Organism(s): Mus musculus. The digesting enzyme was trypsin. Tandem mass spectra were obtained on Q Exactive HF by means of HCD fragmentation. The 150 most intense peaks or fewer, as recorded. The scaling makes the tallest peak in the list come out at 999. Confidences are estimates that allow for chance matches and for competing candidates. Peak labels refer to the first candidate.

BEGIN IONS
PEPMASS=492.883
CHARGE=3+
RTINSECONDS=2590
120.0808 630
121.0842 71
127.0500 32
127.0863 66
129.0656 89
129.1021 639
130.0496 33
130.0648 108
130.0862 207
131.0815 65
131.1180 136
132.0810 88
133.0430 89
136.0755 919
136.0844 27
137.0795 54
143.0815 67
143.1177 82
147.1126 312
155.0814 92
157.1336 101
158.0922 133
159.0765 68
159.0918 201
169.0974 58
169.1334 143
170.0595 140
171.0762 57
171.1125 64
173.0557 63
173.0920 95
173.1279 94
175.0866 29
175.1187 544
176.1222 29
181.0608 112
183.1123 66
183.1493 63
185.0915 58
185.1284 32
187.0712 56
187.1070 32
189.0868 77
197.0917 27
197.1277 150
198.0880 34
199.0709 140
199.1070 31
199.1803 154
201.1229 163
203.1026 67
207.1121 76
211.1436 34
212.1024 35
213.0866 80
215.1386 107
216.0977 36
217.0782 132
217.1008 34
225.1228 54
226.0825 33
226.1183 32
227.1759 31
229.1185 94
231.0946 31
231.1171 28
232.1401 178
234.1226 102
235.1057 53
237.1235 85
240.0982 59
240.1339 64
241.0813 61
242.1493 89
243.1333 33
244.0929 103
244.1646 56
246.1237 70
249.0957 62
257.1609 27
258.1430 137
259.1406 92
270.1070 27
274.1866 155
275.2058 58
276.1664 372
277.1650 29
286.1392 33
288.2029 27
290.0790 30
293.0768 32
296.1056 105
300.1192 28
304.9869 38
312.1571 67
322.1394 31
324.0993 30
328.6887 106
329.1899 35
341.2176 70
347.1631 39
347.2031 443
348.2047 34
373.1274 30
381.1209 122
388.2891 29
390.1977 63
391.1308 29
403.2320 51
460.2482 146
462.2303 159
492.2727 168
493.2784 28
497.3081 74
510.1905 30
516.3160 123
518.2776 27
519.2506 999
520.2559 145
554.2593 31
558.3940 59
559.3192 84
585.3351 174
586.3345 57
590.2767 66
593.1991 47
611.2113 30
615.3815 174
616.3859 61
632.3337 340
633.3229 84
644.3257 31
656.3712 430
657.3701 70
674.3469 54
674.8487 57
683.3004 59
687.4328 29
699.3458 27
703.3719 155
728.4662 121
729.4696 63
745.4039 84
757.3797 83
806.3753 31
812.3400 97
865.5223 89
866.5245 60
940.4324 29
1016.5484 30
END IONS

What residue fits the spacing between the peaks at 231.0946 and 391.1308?
Peak-to-peak difference 160.0362; matches cysteine (C) with carbamidomethylation, residue mass 160.0306.

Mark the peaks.
175.1187 (y1+ +R); 276.1664 (y2+ +T); 347.2031 (y3+ +A); 462.2303 (y4+ +D); 519.2506 (y5+ +G); 632.3337 (y6+ +L); 703.3719 (y7+ +A); 231.0946 (b2+ +TE); 391.1308 (b3+ +C[Carbamidomethyl]); 611.2113 (b5+ +YG); 158.0922 (y1-NH3+); 259.1406 (y2-NH3+); 329.1899 (y3-H2O+); 213.0866 (b2-H2O+); 593.1991 (b5-H2O+); 203.1026 (a2+); 242.1493 (int ALG); 244.0929 (int GDA); 286.1392 (int LGD); 381.1209 (int C[Carbamidomethyl]YG); 133.0430 (imm C(cam)); 136.0755 (imm Y); 137.0795 (imm Y isotope); 176.1222 (y1+ isotope); 348.2047 (y3+ isotope); 520.2559 (y5+ isotope)

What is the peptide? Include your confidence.
1. TEC[Carbamidomethyl]YGYALGDATR: 0.99

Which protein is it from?
Serine/threonine-protein phosphatase 5 (Ppp5c, Q60676), residues 75 to 87.

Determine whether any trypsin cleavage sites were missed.
The peptide contains none.

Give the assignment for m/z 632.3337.
What appears at m/z 632.3337 is y6+, namely the last 6 residues (LGDATR), charge 1+.